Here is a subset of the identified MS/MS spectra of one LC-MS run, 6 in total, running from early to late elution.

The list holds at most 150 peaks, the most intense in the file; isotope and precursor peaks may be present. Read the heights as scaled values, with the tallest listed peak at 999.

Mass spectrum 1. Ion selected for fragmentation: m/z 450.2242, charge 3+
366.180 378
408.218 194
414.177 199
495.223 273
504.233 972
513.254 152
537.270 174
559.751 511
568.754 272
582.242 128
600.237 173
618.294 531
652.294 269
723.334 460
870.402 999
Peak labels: 537.270 [y4], 652.294 [y5], 723.334 [y6], 870.402 [y7], 504.233 [y8^2], 568.754 [y9^2], 618.294 [y10^2], 495.223 [y8-18^2], 559.751 [y9-18^2], 366.180 [int(VEH)], 414.177 [int(EHF)]
Best match: LVEHFADEFNK
Confidence: 99%
Close rivals: n/a
Error: +3.6 ppm | Observed mass: 1347.651 Da | Residues the ladder does not order: E8-K11

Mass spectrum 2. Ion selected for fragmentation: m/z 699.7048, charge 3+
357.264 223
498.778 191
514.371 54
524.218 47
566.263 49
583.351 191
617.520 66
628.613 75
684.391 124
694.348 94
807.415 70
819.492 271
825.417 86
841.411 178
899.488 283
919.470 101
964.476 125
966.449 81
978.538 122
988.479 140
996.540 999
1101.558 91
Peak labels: 583.351 [y5], 684.391 [y6], 899.488 [y8], 996.540 [y9], 498.778 [y9^2], 825.417 [b7], 988.479 [b8], 1101.558 [b9], 919.470 [b16^2], 978.538 [y9-18], 807.415 [b7-18]
Best match: IFFSDKSYLPSQTPEPLK
Confidence: 90%
Close rivals: n/a
Error: +4.6 ppm | Observed mass: 2096.093 Da | Residues the ladder does not order: I1-S7, S11-Q12, P14-P16, L17-K18

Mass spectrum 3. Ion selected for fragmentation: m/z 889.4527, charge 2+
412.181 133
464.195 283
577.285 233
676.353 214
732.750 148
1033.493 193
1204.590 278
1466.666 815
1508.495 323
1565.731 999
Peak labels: 464.195 [y4], 577.285 [y5], 676.353 [y6], 1033.493 [y9], 1466.666 [y13], 1565.731 [y14]
Best match: IVVGDNFDEIVLDDSK
Confidence: 90%
Close rivals: n/a
Error: +7.1 ppm | Observed mass: 1776.891 Da | Residues the ladder does not order: I1-V2, G4-F7, D8-I10, D13-K16

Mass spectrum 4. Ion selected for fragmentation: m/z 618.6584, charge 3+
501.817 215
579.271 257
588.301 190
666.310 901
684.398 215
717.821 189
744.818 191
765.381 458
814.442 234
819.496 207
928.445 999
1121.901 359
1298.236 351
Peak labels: 666.310 [y7], 765.381 [y8], 928.445 [y9], 684.398 [b6]
Best match: LESLLQELYVSNSSSGK
Confidence: 90%
Close rivals: n/a
Error: +6.2 ppm | Observed mass: 1852.953 Da | Residues the ladder does not order: L1-Q6, E7-L8, S11-K17

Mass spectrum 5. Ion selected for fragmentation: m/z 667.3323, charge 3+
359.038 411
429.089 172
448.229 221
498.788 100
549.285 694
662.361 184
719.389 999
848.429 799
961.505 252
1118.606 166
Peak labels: 448.229 [y3], 549.285 [y4], 662.361 [y5], 719.389 [y6], 848.429 [y7], 961.505 [y8]
Best match: GYITAQEEFLEGITWSR
Confidence: 90%
Close rivals: n/a
Error: +3.2 ppm | Observed mass: 1998.975 Da | Residues the ladder does not order: G1-F9, W15-R17

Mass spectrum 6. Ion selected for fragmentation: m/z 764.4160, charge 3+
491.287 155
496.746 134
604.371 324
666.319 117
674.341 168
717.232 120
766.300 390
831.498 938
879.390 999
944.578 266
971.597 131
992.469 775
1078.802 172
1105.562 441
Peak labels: 491.287 [y5], 604.371 [y6], 831.498 [y9], 944.578 [y10], 766.300 [b6], 879.390 [b7], 992.469 [b8], 496.746 [b8^2], 1105.562 [b9], 674.341 [b11^2]
Best match: RDDSEYLLLNQLGGILGLSSK
Confidence: 90%
Close rivals: n/a
Error: +4.1 ppm | Observed mass: 2290.226 Da | Residues the ladder does not order: R1-Y6, N10-Q11, G13-I15, G17-K21

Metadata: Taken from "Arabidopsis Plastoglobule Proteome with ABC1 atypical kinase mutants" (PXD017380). Sample organism: Arabidopsis thaliana. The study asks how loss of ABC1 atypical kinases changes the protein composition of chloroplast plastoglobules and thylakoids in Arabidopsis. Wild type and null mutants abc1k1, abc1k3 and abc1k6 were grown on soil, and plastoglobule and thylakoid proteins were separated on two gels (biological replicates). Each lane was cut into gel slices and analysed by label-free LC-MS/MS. The sample: strain: Col-0; time: 2.5 weeks growth; medium: soil, 16 hour photoperiod. enzyme=trypsin. Instrument for these spectra: Q Exactive.